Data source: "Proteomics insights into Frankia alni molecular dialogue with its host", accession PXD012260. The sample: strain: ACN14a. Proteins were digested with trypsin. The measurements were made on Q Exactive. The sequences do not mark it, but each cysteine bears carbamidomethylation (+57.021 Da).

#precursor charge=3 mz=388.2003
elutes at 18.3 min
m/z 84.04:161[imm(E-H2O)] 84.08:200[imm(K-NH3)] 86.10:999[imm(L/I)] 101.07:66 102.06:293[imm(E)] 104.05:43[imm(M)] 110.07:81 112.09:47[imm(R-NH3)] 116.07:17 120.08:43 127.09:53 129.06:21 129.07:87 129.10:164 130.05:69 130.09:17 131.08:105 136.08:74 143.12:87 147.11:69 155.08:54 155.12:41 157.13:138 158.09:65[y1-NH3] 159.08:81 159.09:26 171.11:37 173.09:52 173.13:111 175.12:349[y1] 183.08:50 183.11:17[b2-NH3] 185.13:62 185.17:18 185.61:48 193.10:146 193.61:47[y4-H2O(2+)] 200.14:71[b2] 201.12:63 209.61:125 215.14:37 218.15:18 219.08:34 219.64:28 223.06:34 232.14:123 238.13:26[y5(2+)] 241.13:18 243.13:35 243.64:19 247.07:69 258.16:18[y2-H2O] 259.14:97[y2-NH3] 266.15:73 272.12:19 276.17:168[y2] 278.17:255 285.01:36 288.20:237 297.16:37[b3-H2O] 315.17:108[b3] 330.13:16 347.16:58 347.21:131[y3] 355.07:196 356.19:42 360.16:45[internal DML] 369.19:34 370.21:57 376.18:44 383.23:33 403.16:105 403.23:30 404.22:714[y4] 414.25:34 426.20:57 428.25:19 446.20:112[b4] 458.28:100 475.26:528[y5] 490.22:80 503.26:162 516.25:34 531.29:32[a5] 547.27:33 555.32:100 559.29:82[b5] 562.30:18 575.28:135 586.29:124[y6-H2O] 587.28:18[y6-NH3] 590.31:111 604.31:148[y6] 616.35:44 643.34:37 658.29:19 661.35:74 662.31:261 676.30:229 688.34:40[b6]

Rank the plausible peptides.
1. AKDMLEAGATR [almost certain, 99%]